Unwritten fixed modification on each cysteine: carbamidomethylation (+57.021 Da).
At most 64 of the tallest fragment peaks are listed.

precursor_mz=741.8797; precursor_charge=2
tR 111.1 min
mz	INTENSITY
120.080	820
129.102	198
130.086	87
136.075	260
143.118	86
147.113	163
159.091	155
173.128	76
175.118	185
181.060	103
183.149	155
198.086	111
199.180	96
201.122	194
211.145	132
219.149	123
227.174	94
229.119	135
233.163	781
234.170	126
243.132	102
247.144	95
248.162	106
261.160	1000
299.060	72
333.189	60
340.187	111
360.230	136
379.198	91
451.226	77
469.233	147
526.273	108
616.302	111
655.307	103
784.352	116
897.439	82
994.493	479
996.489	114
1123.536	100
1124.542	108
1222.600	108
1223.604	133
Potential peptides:
1) LFVEPLEEFMTK [99%]
Modifications: none
Monoisotopic mass: 1481.7476 Da
Mass error: -1.9 ppm
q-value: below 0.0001
Observed mass: 1481.745 Da
Assignments:
m/z 147.113: y1
m/z 248.162: y2
m/z 379.198: y3
m/z 526.273: y4
m/z 655.307: y5
m/z 784.352: y6
m/z 897.439: y7
m/z 994.493: y8
m/z 1123.536: y9
m/z 1222.600: y10
m/z 261.160: b2
m/z 360.230: b3
m/z 129.102: y1-18
m/z 130.086: y1-17
m/z 233.163: a2
m/z 183.149: PL-28 internal
m/z 201.122: VE-28 internal
m/z 211.145: PL internal
m/z 219.149: FV-28 internal
m/z 229.119: VE internal
m/z 243.132: LE internal
m/z 247.144: FV internal
m/z 340.187: EPL internal
m/z 469.233: EPLE internal
m/z 616.302: PLEEF internal
m/z 120.080: immonium F
m/z 1124.542: y9 iso1
m/z 1223.604: y10 iso1

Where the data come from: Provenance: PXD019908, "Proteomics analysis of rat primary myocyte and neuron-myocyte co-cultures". The sample comes from Rattus norvegicus. The enzyme used for digestion was trypsin. Measured on Q Exactive.